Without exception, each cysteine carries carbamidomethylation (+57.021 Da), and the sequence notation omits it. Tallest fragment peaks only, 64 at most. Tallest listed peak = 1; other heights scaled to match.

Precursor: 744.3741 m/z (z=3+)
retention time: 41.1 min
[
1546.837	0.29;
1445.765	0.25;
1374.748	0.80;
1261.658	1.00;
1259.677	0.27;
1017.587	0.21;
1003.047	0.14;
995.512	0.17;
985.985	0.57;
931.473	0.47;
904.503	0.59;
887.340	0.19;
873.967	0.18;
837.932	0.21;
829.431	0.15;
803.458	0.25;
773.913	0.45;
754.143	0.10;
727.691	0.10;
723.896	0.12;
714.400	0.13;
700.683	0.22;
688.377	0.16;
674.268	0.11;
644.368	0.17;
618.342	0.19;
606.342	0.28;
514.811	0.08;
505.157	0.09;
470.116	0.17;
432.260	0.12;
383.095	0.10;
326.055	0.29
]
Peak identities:
432.260	y4
618.342	y5
803.458	y7
904.503	y8
1017.587	y9
1261.658	y11
1374.748	y12
1445.765	y13
1546.837	y14
773.913	y14^2+
837.932	y15^2+
714.400	y13-H2O^2+
829.431	y15-NH3^2+
985.985	y18-H2O^2+
Rank 1: NQQDAQTAIDEITGKWLGSR 0.99
Chemical formula: C94H151N29O34
Precursor mass error: +1.2 ppm
Matched intensity: 60%
Backbone bonds with an ion: 10 of 19
Stretches of unproven order: N1-A5, D10-E11, G14-K15, L17-R20

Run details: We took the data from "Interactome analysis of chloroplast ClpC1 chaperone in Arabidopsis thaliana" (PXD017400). Organism of origin: Arabidopsis thaliana. The digestion used trypsin. The instrument used was Q Exactive.